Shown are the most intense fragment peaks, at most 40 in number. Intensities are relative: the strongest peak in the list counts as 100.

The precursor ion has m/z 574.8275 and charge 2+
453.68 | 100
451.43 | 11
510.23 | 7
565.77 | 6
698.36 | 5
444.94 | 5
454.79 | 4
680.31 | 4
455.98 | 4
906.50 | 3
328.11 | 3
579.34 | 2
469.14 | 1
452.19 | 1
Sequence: (+42.01)-SIPETQK(+304.21)
Estimated confidence: very high, 99%
Modifications: acetylation on the N-terminus and an iTRAQ 8-plex tag on K7
Explained intensity: 89%
Cleavages seen: 5 of 6
Order taken from the database: P3-E4
Explained peaks: 444.94 is y5-H2O++, 451.43 is y1, 453.68 is y5++, 469.14 is b4, 510.23 is y6++, 565.77 is parent-H2O++, 579.34 is y2, 698.36 is b6, 906.50 is y5

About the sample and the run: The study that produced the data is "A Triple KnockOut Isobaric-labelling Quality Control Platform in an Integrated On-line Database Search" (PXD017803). The sample originates from Saccharomyces cerevisiae. Enzyme used for proteolysis: trypsin. Acquired with CID fragmentation. Expect fragment mass errors of up to 0.5 m/z.